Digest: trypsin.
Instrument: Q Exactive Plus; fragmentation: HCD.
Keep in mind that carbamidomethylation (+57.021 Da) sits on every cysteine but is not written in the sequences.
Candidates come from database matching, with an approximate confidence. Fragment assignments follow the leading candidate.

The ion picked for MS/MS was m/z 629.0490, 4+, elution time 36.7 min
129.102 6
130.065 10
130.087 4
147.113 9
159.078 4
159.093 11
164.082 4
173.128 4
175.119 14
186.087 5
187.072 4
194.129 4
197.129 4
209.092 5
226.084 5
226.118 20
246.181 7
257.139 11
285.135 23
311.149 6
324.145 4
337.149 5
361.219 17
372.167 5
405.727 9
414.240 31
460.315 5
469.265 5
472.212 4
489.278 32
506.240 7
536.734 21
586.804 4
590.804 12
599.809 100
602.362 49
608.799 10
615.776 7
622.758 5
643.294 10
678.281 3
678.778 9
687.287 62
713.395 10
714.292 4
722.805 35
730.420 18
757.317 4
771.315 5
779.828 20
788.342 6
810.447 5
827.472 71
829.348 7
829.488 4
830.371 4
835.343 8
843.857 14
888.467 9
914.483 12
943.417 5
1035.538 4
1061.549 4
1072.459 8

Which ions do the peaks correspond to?
159.078 is a_2+, 159.093 is imm W, 175.119 is y_1+, 186.087 is int(AN), 187.072 is b_2+, 226.118 is int(QP), 324.145 is int(HW), 361.219 is y_3+, 405.727 is y_7-NH3++, 414.240 is y_7++, 469.265 is y_8-H2O++, 472.212 is b_7++, 489.278 is y_4+, 506.240 is b_4+, 536.734 is b_8++, 602.362 is y_5+, 643.294 is b_5+, 678.281 is b_10-H2O++, 678.778 is b_10-NH3++, 687.287 is b_10++, 713.395 is y_6-NH3+, 714.292 is b_11-NH3++, 722.805 is b_11++, 730.420 is y_6+, 771.315 is b_12-NH3++, 779.828 is b_12++, 810.447 is y_7-NH3+, 827.472 is y_7+, 835.343 is b_13-NH3++, 843.857 is b_13++, 943.417 is b_7+, 1072.459 is b_8+

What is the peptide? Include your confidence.
- GEYRHWNEWDANQPQLQSVR (99%)

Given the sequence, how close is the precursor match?
+1.5 ppm, based on a calculated m/z of 629.0481.

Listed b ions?
b2, b4, b5, b7, b8, b10, b11, b12 and b13.